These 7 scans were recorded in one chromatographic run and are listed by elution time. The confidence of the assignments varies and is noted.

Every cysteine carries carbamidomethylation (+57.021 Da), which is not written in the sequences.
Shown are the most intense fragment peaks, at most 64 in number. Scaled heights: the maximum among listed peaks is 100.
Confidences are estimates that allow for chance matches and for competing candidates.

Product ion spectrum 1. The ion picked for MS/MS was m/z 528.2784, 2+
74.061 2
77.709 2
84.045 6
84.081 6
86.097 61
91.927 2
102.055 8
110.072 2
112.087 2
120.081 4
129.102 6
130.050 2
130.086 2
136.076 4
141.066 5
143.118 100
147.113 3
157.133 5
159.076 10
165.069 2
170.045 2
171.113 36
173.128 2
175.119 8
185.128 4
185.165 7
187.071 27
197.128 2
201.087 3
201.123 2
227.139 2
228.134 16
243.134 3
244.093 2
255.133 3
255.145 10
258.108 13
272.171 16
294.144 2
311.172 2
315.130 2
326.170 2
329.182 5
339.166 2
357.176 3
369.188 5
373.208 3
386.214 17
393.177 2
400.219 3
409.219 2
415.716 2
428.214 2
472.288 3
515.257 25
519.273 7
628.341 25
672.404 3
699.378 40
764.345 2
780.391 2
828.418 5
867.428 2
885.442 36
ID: unknown

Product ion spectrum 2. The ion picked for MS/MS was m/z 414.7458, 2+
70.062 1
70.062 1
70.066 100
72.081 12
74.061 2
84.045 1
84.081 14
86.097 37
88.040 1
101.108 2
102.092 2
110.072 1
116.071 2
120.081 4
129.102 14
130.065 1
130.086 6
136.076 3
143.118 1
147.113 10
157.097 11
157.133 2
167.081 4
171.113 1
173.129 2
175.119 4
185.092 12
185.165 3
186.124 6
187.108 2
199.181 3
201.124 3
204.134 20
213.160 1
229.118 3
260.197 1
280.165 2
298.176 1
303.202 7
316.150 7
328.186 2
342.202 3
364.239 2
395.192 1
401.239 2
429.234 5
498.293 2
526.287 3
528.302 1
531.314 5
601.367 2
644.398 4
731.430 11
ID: PSIDLVGK
Certainty: 0.85
Calculated mass: 827.4753 Da
Peak assignments: Imm-P at 70.066, Imm-L/I at 86.097, y(2)+ at 204.134, y(1)-H2O+ at 129.102, Imm-K-NH3 at 84.081, Imm-V at 72.081, b(2)+ at 185.092, a(2)+ at 157.097, y(7)+ at 731.430, y(1)+ at 147.113, internal SID at 316.150, y(3)+ at 303.202, y(2)-H2O+ at 186.124, y(1)-NH3+ at 130.086, y(5)+ at 531.314, internal SIDL at 429.234, y(6)+ at 644.398, b(2)-H2O+ at 167.081, internal ID at 229.118, internal SI at 201.124, b(5)+ at 526.287, internal IDL at 342.202, internal LV-CO at 185.165, b(3)-H2O+ at 280.165, internal SI-CO at 173.129, y(2)-NH3+ at 187.108, internal DLV at 328.186, a(5)+ at 498.293, Imm-K at 101.108, b(4)-H2O+ at 395.192, internal LV at 213.160, Imm-D at 88.040, b(3)+ at 298.176

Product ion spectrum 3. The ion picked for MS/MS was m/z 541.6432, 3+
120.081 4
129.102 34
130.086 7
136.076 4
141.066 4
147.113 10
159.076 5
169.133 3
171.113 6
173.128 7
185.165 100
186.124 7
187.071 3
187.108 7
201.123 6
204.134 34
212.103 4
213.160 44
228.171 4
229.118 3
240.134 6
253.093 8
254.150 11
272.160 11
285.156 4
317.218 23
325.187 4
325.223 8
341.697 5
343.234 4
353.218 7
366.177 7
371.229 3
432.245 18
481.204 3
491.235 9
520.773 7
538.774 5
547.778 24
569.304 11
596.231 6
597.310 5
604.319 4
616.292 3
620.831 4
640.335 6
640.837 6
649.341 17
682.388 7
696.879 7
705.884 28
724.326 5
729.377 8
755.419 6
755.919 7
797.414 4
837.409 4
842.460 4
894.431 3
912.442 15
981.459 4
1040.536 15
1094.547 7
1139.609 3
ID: no reliable match

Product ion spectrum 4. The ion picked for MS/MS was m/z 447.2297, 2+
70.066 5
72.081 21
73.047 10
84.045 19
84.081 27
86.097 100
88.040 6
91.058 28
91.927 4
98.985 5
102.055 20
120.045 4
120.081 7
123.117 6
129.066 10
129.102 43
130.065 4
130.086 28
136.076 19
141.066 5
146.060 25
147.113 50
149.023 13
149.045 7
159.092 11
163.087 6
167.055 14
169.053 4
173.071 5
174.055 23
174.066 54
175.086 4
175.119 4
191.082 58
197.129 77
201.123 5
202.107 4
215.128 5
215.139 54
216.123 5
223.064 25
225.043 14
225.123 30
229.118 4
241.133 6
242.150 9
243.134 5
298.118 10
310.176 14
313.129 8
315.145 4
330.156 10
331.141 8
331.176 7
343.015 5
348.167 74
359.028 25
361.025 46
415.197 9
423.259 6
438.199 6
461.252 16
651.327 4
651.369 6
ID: unassigned

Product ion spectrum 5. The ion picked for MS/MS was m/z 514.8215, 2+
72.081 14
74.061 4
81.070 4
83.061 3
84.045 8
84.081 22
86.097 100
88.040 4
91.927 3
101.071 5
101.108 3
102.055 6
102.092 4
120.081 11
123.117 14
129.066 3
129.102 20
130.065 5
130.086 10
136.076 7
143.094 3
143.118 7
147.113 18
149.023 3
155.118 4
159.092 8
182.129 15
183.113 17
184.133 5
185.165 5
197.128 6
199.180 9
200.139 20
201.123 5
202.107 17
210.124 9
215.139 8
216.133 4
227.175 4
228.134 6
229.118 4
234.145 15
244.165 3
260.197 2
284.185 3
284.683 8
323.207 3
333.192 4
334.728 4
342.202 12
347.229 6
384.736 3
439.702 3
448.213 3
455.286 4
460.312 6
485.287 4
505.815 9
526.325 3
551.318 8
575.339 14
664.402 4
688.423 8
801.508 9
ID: QVLIDLLSK
Certainty: 0.99
Calculated mass: 1027.6277 Da; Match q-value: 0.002
Peak assignments: Imm-L/I at 86.097, Imm-K-NH3 at 84.081, a(2)+ at 200.139, y(1)-H2O+ at 129.102, y(1)+ at 147.113, internal LS-H2O at 183.113, y(2)+ at 234.145, y(5)+ at 575.339, Imm-V at 72.081, internal LID at 342.202, y(1)-NH3+ at 130.086, precursor-H2O++ at 505.815, internal LI-CO at 199.180, y(7)+ at 801.508, b(2)-H2O+ at 210.124, Imm-Q-NH3 at 84.045, y(6)+ at 688.423, b(5)-H2O+ at 551.318, y(4)+ at 460.312, y(3)+ at 347.229, b(2)+ at 228.134, internal LS at 201.123, a(1)+ at 101.071, b(6)-H2O+ at 664.402, internal LIDL at 455.286, internal ID at 229.118, internal LI at 227.175, Imm-D at 88.040, y(2)-H2O+ at 216.133, b(3)-H2O+ at 323.207, Imm-K at 101.108

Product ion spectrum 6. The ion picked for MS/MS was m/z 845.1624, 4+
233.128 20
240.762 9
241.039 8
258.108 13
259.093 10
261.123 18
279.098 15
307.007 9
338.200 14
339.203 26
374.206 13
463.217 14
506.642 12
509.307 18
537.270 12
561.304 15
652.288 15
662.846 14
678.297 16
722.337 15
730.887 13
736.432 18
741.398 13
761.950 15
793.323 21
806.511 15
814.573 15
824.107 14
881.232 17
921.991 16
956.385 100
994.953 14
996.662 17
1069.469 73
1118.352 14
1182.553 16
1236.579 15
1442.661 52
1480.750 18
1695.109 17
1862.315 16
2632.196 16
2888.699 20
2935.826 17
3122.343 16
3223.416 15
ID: unknown

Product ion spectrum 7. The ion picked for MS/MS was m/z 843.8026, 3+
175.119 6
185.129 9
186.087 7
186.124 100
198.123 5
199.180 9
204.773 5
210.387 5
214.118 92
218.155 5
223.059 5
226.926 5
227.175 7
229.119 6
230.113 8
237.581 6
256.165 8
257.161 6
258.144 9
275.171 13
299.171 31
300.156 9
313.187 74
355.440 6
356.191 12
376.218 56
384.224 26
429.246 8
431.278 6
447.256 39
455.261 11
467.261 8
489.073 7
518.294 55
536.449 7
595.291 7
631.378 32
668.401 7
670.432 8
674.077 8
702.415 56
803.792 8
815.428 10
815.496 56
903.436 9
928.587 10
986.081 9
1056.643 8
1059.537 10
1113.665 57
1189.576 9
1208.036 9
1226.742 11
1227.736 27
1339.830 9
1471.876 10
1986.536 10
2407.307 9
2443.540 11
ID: no peptide assigned

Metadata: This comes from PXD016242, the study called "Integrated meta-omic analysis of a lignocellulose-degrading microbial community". A cellulose-degrading, methane-producing microbial consortium (SEM1b) enriched from a biogas reactor was grown on spruce cellulose and sampled over its life cycle at eight time points in triplicate flasks. Metaproteomics, with metatranscriptomics and metabolomics, was used to estimate absolute protein and RNA levels and protein-to-RNA ratios per population over time. Sample conditions: organism: SEM1b microbial consortium (Ruminiclostridium thermocellum, Coprothermobacter proteolyticus, Methanothermobacter thermautotrophicus and others); material: cells from culture; medium: spruce cellulose medium; time: 13 h. Protein cleavage by trypsin. The fragmentation method was HCD, and the measurements were made on Q Exactive.